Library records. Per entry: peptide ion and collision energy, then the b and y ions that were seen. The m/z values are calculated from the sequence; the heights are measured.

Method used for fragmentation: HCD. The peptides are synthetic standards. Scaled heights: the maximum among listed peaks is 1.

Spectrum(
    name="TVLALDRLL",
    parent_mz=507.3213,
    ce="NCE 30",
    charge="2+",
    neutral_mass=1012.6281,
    mz=[201.1234,245.1860,314.2074,315.2027,385.2445,401.2871,407.2633,516.3140,629.3981,700.4352,769.4567,813.5193],
    intensity=[0.55,0.01,0.09,0.02,0.04,0.06,0.04,0.14,0.36,0.55,0.01,1.00],
    ann=["b2","y2","b3","y5²⁺","b4","y3","y7²⁺","y4","y5","y6","b7","y7"]
)

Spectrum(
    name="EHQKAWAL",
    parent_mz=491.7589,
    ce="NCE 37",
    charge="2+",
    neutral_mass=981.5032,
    mz=[132.1019,203.1390,267.1088,389.2183,395.1674,426.2116,427.2376,460.2554,523.2623,588.3504,594.2994,716.4090,780.3787,851.4158],
    intensity=[0.70,0.42,1.00,0.04,0.41,0.07,0.12,0.03,0.11,0.09,0.22,0.04,0.04,0.03],
    ann=["y1","y2","b2","y3","b3","b7²⁺","y7²⁺","y4","b4","y5","b5","y6","b6","b7"]
)

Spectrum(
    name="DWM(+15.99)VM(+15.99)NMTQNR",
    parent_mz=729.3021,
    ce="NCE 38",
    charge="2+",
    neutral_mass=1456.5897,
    mz=[175.1190,289.1619,302.1135,382.1794,417.2205,449.1489,518.2681,649.3086,763.3516,910.3870,1009.4554],
    intensity=[0.57,0.22,0.54,0.04,0.33,1.00,0.65,0.07,0.30,0.52,0.24],
    ann=["y1","y2","b2","y6²⁺","y3","b3","y4","y5","y6","y7","y8"]
)

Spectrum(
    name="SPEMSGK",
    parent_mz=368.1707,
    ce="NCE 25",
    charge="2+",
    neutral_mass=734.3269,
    mz=[147.1128,185.0921,204.1343,291.1663,314.1347,324.6547,422.2068,445.1751,551.2494,648.3021],
    intensity=[0.03,0.09,0.04,0.09,0.04,1.00,0.14,0.01,0.31,0.12],
    ann=["y1","b2","y2","y3","b3","y6²⁺","y4","b4","y5","y6"]
)

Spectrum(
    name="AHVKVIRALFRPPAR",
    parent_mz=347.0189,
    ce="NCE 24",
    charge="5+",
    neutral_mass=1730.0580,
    mz=[175.1190,209.1033,218.6370,220.6344,246.1561,268.1712,308.1717,324.7132,343.2088,361.8893,372.2192,379.2415,399.5840,431.2752,432.6068,436.2667,440.2616,463.6261,464.2798,475.3051,508.3279],
    intensity=[0.03,0.28,0.02,0.04,0.02,0.02,0.15,0.06,0.05,0.10,0.11,0.03,1.00,0.02,0.82,0.18,0.09,0.01,0.05,0.28,0.10],
    ann=["y1","b2","b4²⁺","y4²⁺","y2","b5²⁺","b3","b6²⁺","y3","y9³⁺","y6²⁺","b10³⁺","y10³⁺","b11³⁺","y11³⁺","b4","y4","b12³⁺","y8²⁺","y12³⁺","y13³⁺"]
)

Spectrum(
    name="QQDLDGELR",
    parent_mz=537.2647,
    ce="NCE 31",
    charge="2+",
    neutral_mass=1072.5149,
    mz=[175.1190,257.1244,288.2030,417.2456,474.2671,589.2940,702.3781,817.4050,945.4636],
    intensity=[0.27,0.06,0.60,0.09,0.90,1.00,0.38,0.80,0.06],
    ann=["y1","b2","y2","y3","y4","y5","y6","y7","y8"]
)

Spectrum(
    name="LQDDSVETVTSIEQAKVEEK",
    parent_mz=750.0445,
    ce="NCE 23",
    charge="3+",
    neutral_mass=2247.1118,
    mz=[242.1499,731.3934,795.9147,845.4489,888.9649,946.4784,1003.9919,1068.0211],
    intensity=[0.35,0.04,0.12,0.08,0.08,0.12,1.00,0.08],
    ann=["b2","y13²⁺","y14²⁺","y15²⁺","y16²⁺","y17²⁺","y18²⁺","y19²⁺"]
)

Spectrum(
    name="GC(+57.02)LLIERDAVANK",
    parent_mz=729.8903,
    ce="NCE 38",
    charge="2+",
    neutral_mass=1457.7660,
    mz=[147.1128,218.0594,261.1557,331.1435,332.1928,431.2613,444.2275,502.2984,557.3116,773.4265,842.4553,902.4690,957.4822,1015.5531,1028.5193,1127.5878,1128.6372,1198.6249,1241.7212,1312.6678],
    intensity=[0.32,1.00,0.38,0.57,0.25,0.05,0.16,0.02,0.02,0.10,0.09,0.20,0.31,0.33,0.33,0.24,0.32,0.20,0.15,0.12],
    ann=["y1","b2","y2","b3","y3","y4","b4","y5","b5","y7","b7","y8","b8","y9","b9","b10","y10","b11","y11","b12"]
)

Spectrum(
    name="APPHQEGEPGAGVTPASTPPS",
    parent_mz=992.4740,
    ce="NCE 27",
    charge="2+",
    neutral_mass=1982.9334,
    mz=[203.1026,300.1554,401.2031,656.3250,660.3100,664.8151,748.8600,757.3727,842.8999,846.3741,891.4263,1071.4854,1138.5739,1227.5753,1328.6229,1496.7129,1583.7449,1684.7925],
    intensity=[0.09,1.00,0.05,0.10,0.02,0.02,0.02,0.03,0.02,0.12,0.01,0.03,0.04,0.06,0.09,0.02,0.02,0.13],
    ann=["y2","y3","y4","y7","b6","b14²⁺","b16²⁺","y8","b18²⁺","b8","b19²⁺","b11","y13","b13","b14","b16","b17","b18"]
)

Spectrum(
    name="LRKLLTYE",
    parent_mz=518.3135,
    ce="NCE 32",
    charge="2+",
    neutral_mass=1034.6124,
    mz=[148.0604,270.1924,311.1237,363.2552,398.2874,412.1714,444.7869,511.3715,624.4556,725.5032,888.5665],
    intensity=[0.45,0.10,1.00,0.11,0.12,0.07,0.44,0.28,0.66,0.57,0.28],
    ann=["y1","b2","y2","b6²⁺","b3","y3","b7²⁺","b4","b5","b6","b7"]
)

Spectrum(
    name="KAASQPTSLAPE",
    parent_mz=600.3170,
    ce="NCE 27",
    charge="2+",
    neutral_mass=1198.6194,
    mz=[245.1132,316.1503,478.2640,486.2671,714.3668,771.3995,884.4836,955.5208],
    intensity=[1.00,0.06,0.01,0.03,0.01,0.02,0.05,0.36],
    ann=["y2","y3","b10²⁺","b5","y7","b8","b9","b10"]
)

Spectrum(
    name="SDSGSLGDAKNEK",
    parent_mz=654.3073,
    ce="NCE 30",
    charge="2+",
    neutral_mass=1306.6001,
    mz=[147.1128,203.0663,276.1554,290.0983,347.1198,381.1931,390.1983,434.1518,437.7351,481.2511,509.7618,518.2933,547.2358,553.2778,589.3304,610.7913,704.3574,719.2842,761.3788,790.3214,874.4629,961.4949,1018.5164,1032.4592,1105.5483,1161.5018],
    intensity=[0.13,0.33,0.08,0.11,0.07,0.02,0.22,0.14,0.07,0.14,0.20,0.10,0.05,0.88,0.32,0.15,0.15,0.04,1.00,0.03,0.37,0.21,0.22,0.03,0.18,0.07],
    ann=["y1","b2","y2","b3","b4","y7²⁺","y3","b5","y8²⁺","y9²⁺","y10²⁺","y4","b6","y11²⁺","y5","y12²⁺","y6","b8","y7","b9","y8","y9","y10","b11","y11","b12"]
)

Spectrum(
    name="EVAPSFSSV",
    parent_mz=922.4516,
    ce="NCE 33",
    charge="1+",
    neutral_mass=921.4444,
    mz=[118.0863,205.1183,229.1183,292.1503,300.1554,397.2082,439.2187,484.2402,526.2507,623.3035,631.3086,694.3406,718.3406],
    intensity=[0.01,0.19,0.17,0.13,0.12,0.02,0.13,0.02,0.05,1.00,0.04,0.24,0.02],
    ann=["y1","y2","b2","y3","b3","b4","y4","b5","y5","y6","b6","y7","b7"]
)